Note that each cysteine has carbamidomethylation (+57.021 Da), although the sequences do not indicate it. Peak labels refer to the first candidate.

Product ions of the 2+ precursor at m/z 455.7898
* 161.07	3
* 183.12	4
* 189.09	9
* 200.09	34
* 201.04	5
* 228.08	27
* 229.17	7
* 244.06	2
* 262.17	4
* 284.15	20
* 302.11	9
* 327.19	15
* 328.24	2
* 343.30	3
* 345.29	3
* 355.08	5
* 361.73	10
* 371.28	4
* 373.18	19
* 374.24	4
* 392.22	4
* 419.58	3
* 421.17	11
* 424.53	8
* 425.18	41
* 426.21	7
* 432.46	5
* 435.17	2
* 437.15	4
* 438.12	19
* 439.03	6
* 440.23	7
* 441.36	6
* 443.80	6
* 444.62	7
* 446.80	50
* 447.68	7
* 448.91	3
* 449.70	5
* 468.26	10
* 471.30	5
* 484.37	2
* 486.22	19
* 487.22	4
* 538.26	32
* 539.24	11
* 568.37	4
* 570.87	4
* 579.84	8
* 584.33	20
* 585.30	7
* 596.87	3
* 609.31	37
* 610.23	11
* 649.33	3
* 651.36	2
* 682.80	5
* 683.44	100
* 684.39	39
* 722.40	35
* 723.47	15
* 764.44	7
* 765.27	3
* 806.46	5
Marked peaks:
mz,ion
200.09,a2
228.08,b2
327.19,b3
343.30,y3
440.23,b4
446.80,precursor-H2O++
471.30,y4
568.37,b5
584.33,y5
585.30,y5 13C
683.44,y6
684.39,y6 13C
764.44,b7
765.27,b7 13C
Proposed sequence: NIVLQPVK (high)
PTMs: none
Molecular formula: C42H75N11O11
Calculated monoisotopic mass: 909.5648 Da
Mass error: +0.3 ppm
Bond coverage: 5 of 7
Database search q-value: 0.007
Organism: Ceratopteris richardii

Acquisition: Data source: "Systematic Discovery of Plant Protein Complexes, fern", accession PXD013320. Source organism: Ceratopteris richardii. Conditions of this sample: run type: fraction series; material: frond extract; extract: native extract, size exclusion chromatography. Peptides were generated by digestion with trypsin. What were the spectra measured on? Orbitrap Fusion. Fragment m/z values are accurate only to about 0.5.